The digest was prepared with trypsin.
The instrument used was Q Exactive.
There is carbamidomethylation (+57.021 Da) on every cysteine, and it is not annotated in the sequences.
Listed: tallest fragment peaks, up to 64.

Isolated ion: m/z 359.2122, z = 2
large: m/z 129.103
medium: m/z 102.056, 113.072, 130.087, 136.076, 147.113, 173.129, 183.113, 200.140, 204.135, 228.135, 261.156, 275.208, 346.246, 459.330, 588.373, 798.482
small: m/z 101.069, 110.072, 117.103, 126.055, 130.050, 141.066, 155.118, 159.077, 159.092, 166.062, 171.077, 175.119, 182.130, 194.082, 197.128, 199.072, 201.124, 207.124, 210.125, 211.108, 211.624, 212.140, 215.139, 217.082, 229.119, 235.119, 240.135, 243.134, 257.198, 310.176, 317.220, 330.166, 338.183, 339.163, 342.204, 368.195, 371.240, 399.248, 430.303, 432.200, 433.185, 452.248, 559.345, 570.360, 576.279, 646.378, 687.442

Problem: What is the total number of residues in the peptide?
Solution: 7 residues.

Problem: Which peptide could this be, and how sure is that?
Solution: ASELIGK (prob. 99%)

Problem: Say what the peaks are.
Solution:
- 102.056: imm. E
- 129.103: y1-H2O
- 130.087: y1-NH3
- 141.066: b2-H2O
- 147.113: y1
- 159.077: b2
- 204.135: y2
- 317.220: y3
- 430.303: y4
- 559.345: y5
- 646.378: y6

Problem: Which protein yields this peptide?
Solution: Translation initiation factor IF-2 (infB, A0AAE6IRQ9, Treponema phagedenis), residues 321 to 327; the same sequence is also encoded elsewhere (other genes: 2).

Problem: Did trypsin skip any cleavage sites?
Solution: No missed sites.